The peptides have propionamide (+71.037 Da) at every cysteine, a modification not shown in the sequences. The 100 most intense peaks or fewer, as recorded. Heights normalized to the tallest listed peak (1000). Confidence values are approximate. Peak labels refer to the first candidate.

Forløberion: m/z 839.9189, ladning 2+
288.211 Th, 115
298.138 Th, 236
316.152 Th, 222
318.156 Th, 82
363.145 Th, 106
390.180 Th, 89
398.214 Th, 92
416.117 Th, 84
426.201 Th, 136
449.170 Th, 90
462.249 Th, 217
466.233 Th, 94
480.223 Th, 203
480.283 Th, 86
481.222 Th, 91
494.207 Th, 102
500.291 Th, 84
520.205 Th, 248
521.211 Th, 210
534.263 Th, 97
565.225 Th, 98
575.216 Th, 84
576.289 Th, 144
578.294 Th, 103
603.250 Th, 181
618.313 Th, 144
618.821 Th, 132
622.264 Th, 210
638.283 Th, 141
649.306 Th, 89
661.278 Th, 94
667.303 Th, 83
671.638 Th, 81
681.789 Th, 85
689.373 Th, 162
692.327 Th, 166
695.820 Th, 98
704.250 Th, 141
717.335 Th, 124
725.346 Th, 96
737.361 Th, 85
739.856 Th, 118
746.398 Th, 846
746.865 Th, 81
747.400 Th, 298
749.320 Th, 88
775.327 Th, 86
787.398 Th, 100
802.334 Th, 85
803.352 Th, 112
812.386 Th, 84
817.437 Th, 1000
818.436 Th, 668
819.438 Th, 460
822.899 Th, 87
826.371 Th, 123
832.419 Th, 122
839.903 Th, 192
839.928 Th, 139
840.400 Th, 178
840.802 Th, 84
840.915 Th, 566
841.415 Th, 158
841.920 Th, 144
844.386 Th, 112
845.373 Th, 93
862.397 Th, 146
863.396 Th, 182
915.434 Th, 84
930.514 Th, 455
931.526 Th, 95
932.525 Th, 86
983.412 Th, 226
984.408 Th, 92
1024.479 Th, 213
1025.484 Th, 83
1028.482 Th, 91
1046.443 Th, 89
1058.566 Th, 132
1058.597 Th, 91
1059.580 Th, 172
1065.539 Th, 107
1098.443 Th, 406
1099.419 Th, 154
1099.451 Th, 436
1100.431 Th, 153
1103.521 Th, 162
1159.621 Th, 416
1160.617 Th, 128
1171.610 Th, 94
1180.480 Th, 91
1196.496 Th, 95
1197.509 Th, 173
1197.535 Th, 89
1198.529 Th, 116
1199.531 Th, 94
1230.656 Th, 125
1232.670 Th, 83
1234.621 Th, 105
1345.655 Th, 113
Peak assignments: y7+ at 817.437; y6+ at 746.398; y7+ isotope at 818.436; y7+ 2nd isotope at 819.438; y8+ at 930.514; y10+ at 1159.621; y6+ isotope at 747.400; b5+ at 520.205; y3+ at 462.249; b6-H2O+ at 603.250; b11+ at 1103.521; y5+ at 689.373; b8+ at 862.397; y4+ at 576.289; y9+ at 1058.566; y10+ isotope at 1160.617; y11+ at 1230.656; b8-H2O+ at 844.386; y14-H2O++ at 787.398; b8-NH3+ at 845.373; b4+ at 449.170; b7+ at 749.320; b9-H2O+ at 915.434; y13++ at 746.865
Leading candidate: SVM(+15.99)DATQIAGLNCLR
P(correct): 0.99
PTMs: oxidation on M3
Chemical formula: C68H119N21O24S2
Bond coverage: 10 of 14
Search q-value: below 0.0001

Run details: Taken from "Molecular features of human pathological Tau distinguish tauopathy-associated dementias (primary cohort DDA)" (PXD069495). The origin of the sample is Homo sapiens. Conditions of this sample: material: cerebral cortex; clinical group: Alzheimer disease; extract: sarkosyl-insoluble fraction. Protease for the digest: trypsin. The mass spectrometer used for acquisition was timsTOF Pro.